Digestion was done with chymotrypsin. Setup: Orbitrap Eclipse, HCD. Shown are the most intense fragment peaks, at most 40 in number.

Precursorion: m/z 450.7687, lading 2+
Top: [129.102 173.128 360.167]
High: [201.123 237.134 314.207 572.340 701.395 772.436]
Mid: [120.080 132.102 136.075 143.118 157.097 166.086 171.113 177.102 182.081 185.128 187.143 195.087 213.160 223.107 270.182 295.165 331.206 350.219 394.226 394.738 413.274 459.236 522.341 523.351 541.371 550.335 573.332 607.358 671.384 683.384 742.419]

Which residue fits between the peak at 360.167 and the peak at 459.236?
gap=99.069; residue=valine (V); residue mass=99.068

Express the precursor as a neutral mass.
899.523 Da, obtained as 2 × (m/z − 1.00728).

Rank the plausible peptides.
* KTVIVHGF, probability 99%

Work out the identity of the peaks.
[(360.17, "y3"), (314.21, "int TVI"), (772.44, "y7"), (459.24, "y4"), (671.38, "y6"), (223.11, "y2"), (541.37, "b5"), (166.09, "y1"), (120.08, "imm(F)"), (350.22, "int IVH"), (413.27, "int TVIV"), (331.21, "b6-17^2")]

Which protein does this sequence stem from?
Isoleucine--tRNA ligase, mitochondrial (IARS2, Q9NSE4), residues 649 to 656.